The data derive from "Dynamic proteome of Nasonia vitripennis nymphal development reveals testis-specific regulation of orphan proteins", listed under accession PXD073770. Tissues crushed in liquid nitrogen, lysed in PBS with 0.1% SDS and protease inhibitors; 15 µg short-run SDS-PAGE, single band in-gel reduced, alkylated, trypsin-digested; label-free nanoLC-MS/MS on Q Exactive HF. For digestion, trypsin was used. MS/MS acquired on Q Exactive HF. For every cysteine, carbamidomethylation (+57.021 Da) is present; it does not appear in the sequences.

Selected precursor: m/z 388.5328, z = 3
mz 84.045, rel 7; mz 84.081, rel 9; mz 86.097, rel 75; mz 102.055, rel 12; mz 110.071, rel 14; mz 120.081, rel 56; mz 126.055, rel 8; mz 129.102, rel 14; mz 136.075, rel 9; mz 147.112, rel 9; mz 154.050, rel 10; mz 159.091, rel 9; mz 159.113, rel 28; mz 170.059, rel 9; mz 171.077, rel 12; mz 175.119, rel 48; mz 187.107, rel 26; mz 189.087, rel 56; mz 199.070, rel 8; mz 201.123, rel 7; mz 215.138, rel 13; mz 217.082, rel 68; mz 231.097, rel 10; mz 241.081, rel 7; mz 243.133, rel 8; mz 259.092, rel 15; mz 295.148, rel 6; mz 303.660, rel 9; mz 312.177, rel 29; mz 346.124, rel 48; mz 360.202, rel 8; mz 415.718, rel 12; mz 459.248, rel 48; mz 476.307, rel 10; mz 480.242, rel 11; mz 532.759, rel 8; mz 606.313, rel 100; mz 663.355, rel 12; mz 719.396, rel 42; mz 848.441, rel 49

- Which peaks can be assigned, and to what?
  175.119	y1 +R
312.177	y2 +H
459.248	y3 +F
606.313	y4 +F
303.660	y4^2+
719.396	y5 +I
360.202	y5^2+
848.441	y6 +E
532.759	y8^2+ +SE
187.107	b2 +VS
295.148	y2-NH3
415.718	y6-H2O^2+
480.242	y7-H2O^2+
159.113	a2
189.087	internal SE-CO
199.070	internal SE-H2O
215.138	internal EI-CO
217.082	internal SE
231.097	internal EE-CO
241.081	internal EE-H2O
243.133	internal EI
259.092	internal EE
346.124	internal SEE
84.045	imm. E-H2O
86.097	imm. L/I
102.055	imm. E
110.071	imm. H
120.081	imm. F

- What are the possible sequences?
  VSEEIFFHR (secure)

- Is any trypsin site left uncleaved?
  Zero.